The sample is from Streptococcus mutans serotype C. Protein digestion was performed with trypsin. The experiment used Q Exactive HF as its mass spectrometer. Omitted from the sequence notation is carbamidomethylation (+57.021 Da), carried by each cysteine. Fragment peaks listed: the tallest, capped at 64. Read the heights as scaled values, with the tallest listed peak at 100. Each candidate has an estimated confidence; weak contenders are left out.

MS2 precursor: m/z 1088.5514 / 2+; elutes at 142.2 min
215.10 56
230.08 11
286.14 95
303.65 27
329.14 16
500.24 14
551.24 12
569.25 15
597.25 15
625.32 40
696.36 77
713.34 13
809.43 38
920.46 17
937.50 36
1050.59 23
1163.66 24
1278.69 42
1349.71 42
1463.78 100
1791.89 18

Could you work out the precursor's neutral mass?
Neutral mass = 2 × (m/z − 1.00728) = 2175.088 Da.

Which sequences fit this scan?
{"VDAVDNVNADLLQIASDYLK": 0.90}

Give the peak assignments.
ion	m/z
y5	625.32
y6	696.36
y7	809.43
y8	937.50
y9	1050.59
y10	1163.66
y11	1278.69
y12	1349.71
y13	1463.78
y16	1791.89
b2	215.10
b3	286.14
b5	500.24
b7	713.34
y8-NH3	920.46
b6-NH3	597.25
internal DN	230.08
internal VDN	329.14

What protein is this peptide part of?
Glucosyltransferase-S (gtfD, P49331), residues 464 to 483.

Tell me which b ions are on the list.
b2, b3, b5 and b7.

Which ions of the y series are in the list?
y5, y6, y7, y8, y9, y10, y11, y12, y13 and y16.

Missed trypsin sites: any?
No.